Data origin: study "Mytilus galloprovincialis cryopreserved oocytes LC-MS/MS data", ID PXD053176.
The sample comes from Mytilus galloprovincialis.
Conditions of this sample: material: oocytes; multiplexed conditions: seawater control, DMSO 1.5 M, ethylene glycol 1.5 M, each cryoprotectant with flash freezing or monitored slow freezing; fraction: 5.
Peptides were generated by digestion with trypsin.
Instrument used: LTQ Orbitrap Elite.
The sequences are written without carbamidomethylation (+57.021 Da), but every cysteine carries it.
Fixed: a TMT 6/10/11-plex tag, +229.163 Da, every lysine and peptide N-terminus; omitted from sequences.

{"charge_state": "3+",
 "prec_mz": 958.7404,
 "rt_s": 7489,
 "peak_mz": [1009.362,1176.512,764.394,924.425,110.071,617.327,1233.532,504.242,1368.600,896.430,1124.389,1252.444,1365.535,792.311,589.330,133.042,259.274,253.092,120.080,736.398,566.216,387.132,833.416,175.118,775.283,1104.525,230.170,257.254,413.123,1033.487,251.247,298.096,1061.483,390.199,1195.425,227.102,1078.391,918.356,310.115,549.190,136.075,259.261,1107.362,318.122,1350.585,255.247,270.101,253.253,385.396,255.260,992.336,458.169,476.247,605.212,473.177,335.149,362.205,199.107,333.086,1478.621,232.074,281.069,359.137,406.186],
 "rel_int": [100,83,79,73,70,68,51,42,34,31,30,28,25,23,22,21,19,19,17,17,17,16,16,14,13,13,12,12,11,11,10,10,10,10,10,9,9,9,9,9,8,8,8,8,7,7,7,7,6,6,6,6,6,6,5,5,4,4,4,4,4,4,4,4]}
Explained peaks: 175.118 -> y1 +R, 335.149 -> y2 +C, 406.186 -> y3 +A, 566.216 -> y4 +C, 792.311 -> y6 +PE, 1009.362 -> y8 +GC, 1124.389 -> y9 +N[Deamidated], 1195.425 -> y10 +A, 1252.444 -> y11 +G, 1365.535 -> y12 +L, 1478.621 -> y13 +I, 390.199 -> b1 +C, 504.242 -> b2 +N, 617.327 -> b3 +L, 764.394 -> b4 +F, 924.425 -> b5 +C, 1061.483 -> b6 +H, 1176.512 -> b7 +D, 1233.532 -> b8 +G, 318.122 -> y2-NH3, 549.190 -> y4-NH3, 775.283 -> y6-NH3, 992.336 -> y8-NH3, 1107.362 -> y9-NH3, 362.205 -> a1, 476.247 -> a2, 589.330 -> a3, 736.398 -> a4, 896.430 -> a5, 1033.487 -> a6, 199.107 -> internal PE-CO, 227.102 -> internal PE, 232.074 -> internal CA, 253.092 -> internal HD, 270.101 -> internal CH-CO, 298.096 -> internal CH, 310.115 -> internal HDG, 333.086 -> internal N[Deamidated]GC, 387.132 -> internal CPE, 413.123 -> internal CHD, 458.169 -> internal PECA, 473.177 -> internal HDGY, 110.071 -> imm(H), 120.080 -> imm(F), 133.042 -> imm(C(cam)), 136.075 -> imm(Y), 230.170 -> tag ion
Top candidate: CNLFCHDGYILGAN[Deamidated]GCPECACR (confidence 99%)
PTMs: deamidation on N14; Chemical formula: C115[13C]4H181N34[15N]O38S5; Theoretical neutral mass: 2873.2015 Da; Share of listed intensity explained: 85%; Cleavages seen: 19 of 21; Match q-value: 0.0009; Protein match: Uncharacterized protein (MGAL_10B060702, A0A8B6BUM0); Residues: 46-67; Protein's organism: Mytilus galloprovincialis